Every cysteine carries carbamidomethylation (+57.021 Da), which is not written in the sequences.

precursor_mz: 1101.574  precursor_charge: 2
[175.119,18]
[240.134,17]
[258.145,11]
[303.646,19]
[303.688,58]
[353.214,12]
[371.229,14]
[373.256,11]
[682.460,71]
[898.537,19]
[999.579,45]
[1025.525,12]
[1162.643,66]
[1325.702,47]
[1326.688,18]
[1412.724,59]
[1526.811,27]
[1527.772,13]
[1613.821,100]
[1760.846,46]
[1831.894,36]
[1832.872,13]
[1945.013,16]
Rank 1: KEIAFSNSYYTSEPVLVVR
Certainty: 98%
Modifications: none
Chemical formula: C101H156N24O31
Monoisotopic mass: 2201.1368 Da
Matched intensity: 76%
Protein: ABC transporter substrate-binding protein/permease (IGS65_006610, A0AAX1K1S9)
Protein positions: 113-131
Taxon: Streptococcus mutans
Observed mass: 2201.133 Da
Marked peaks: 175.12 [y1], 240.13 [b2-H2O], 258.15 [b2], 353.21 [b3-H2O], 371.23 [b3], 373.26 [y3], 682.46 [y6], 898.54 [y8], 999.58 [y9], 1162.64 [y10], 1325.70 [y11], 1412.72 [y12], 1526.81 [y13], 1613.82 [y14], 1831.89 [y16], 1945.01 [y17]

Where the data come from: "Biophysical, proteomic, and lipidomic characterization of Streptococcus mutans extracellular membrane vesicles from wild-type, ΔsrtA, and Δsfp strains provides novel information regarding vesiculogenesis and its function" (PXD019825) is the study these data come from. Sample from Streptococcus mutans serotype C. Experimental condition: material: cytoplasmic membrane; medium: Terleckyj defined medium; genotype: wild type. The digestion used trypsin. Instrument | Q Exactive HF.